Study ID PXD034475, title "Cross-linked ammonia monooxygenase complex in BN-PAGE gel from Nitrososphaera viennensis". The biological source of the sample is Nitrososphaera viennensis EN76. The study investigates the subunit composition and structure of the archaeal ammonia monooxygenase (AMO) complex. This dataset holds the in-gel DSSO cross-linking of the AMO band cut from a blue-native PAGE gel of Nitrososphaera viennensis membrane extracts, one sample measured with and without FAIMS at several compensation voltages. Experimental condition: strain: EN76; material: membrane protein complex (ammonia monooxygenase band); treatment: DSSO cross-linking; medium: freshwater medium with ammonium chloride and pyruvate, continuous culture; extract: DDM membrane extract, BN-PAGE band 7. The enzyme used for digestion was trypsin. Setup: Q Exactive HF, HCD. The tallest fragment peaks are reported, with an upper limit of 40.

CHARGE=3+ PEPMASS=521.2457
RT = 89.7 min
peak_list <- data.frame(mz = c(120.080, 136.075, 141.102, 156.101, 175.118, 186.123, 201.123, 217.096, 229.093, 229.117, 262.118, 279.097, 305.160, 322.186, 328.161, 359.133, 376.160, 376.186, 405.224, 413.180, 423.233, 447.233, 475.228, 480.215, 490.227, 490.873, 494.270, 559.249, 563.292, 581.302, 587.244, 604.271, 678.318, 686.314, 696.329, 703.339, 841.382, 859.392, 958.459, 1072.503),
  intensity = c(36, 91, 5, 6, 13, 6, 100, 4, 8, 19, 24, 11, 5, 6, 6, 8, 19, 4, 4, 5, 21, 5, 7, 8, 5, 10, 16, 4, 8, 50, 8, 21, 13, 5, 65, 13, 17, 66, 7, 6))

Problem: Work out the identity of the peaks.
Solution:
  175.118 y_1 +R
  322.186 y_2 +F
  423.233 y_3 +T
  494.270 y_4 +A
  581.302 y_5 +S
  696.329 y_6 +D
  859.392 y_7 +Y
  958.459 y_8 +V
  1072.503 y_9 +N
  229.117 b_2 +DI
  376.186 b_3 +F
  490.227 b_4 +N
  604.271 b_5 +N
  703.339 b_6 +V
  305.160 y_2-17
  405.224 y_3-18
  563.292 y_5-18
  678.318 y_6-18
  841.382 y_7-18
  587.244 b_5-17
  686.314 b_6-17
  201.123 a_2
  229.093 int. NN
  262.118 int. FN
  279.097 int. YD
  328.161 int. NNV
  376.160 int. FNN
  475.228 int. FNNV
  120.080 imm F
  136.075 imm Y

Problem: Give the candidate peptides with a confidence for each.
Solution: DIFNNVYDSATFR
Confidence in the match: 99%

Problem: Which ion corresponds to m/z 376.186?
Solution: You are looking at b_3 at m/z 376.186, which corresponds to the first 3 residues (DIF), charge 1+.